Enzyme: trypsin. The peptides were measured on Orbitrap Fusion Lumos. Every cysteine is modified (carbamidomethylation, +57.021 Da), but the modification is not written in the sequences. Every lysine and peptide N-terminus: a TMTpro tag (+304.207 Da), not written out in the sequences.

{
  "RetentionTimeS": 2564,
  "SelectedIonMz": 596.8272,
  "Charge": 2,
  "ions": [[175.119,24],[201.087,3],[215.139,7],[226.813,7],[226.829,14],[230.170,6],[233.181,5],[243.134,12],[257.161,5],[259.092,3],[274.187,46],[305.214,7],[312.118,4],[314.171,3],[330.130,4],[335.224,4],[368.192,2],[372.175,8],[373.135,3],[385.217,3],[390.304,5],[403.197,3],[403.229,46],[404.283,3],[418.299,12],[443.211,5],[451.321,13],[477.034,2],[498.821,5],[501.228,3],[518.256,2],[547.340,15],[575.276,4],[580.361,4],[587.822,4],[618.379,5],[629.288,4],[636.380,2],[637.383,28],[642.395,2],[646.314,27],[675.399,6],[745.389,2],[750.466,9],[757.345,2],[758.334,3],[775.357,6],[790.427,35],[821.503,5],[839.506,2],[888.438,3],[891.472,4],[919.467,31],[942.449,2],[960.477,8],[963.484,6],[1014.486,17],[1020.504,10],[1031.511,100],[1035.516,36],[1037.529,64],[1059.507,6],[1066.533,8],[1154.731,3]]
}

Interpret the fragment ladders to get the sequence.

Precursor at m/z 596.8272 and 2+, hence neutral mass 1191.640 Da.

For the y series, read from the C-terminus and start from water plus a proton (19.018):
y1 175.119: +156.101 = R
y2 274.187: +99.068 = V
y3 403.229: +129.042 = E
y4 518.256: +115.027 = D
y5 575.276: +57.020 = G
y6 646.314: +71.038 = A
y7 775.357: +129.043 = E
Gap from the last y ion to MH+: 417.29 = L/I with the terminal +304.21

The b series goes from the N-terminus, and its starting value is a proton (1.007):
b1 418.299: +417.292 = L/I with the terminal +304.21
b2 547.340: +129.041 = E
b3 618.379: +71.039 = A
b4 675.399: +57.020 = G
b5 790.427: +115.028 = D
b6 919.467: +129.040 = E
From the last b ion up to MH+ less water: 255.17 = a gap that fits R + V (order open)

So the match is LEAGDEVR, and its mass works out to 1191.642 Da. Note that the steps do not separate L from I.

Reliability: 0.99
Assigned peaks: 403.23 is y3, 274.19 is y2, 790.43 is b5, 919.47 is b6, 646.31 is y6, 175.12 is y1, 547.34 is b2, 418.30 is b1, 305.21 is tag ion, 675.40 is b4, 775.36 is y7, 618.38 is b3, 257.16 is y2-NH3, 390.30 is a1, 891.47 is a6, 575.28 is y5, 629.29 is y6-NH3, 587.82 is precursor-H2O^2, 373.14 is internal-EAGD, 385.22 is y3-H2O, 758.33 is y7-NH3, 501.23 is y4-NH3, 757.35 is y7-H2O, 518.26 is y4